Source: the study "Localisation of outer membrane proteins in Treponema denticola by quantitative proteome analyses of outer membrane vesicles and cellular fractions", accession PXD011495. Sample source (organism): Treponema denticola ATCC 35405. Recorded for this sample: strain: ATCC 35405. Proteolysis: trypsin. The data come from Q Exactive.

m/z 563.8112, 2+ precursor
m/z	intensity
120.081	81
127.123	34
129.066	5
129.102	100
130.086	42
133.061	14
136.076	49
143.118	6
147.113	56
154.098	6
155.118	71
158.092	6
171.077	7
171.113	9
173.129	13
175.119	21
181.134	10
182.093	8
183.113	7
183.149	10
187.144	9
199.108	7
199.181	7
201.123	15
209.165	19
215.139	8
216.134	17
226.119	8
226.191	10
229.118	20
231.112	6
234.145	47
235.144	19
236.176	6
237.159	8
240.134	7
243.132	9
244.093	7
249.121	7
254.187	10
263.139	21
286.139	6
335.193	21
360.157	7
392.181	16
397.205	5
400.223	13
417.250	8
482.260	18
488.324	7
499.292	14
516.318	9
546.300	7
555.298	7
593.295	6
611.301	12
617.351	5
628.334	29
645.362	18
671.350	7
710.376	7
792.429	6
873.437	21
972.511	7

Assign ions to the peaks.
immonium F (120.08), a1+ (127.12), y1-H2O+ (129.10), y1-NH3+ (130.09), immonium Y (136.08), y1+ (147.11), b1+ (155.12), int. VE-CO (201.12), y2-H2O+ (216.13), a2+ (226.19), int. VE (229.12), int. FT-H2O (231.11), y2+ (234.15), int. VY-CO (235.14), b2-H2O+ (236.18), b2-NH3+ (237.16), int. FT (249.12), b2+ (254.19), int. VY (263.14), y3+ (335.19), int. YVE (392.18), b3-NH3+ (400.22), b3+ (417.25), y4+ (482.26), a4+ (488.32), b4-NH3+ (499.29), b4+ (516.32), prec-NH3++ (555.30), y5-H2O+ (593.30), y5+ (611.30), b5-NH3+ (628.33), b5+ (645.36), y6+ (710.38), b6+ (792.43), y7+ (873.44), y8+ (972.51)

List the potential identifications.
(+26.02)-KVYVEFTSK
Probability correct: 90%
Also possible: none close

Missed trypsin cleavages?
n = 1; after K1.

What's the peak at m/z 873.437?
What appears at m/z 873.437 is y7+, namely the last 7 residues (YVEFTSK), charge 1+.

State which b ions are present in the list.
b1, b2, b3, b4, b5 and b6.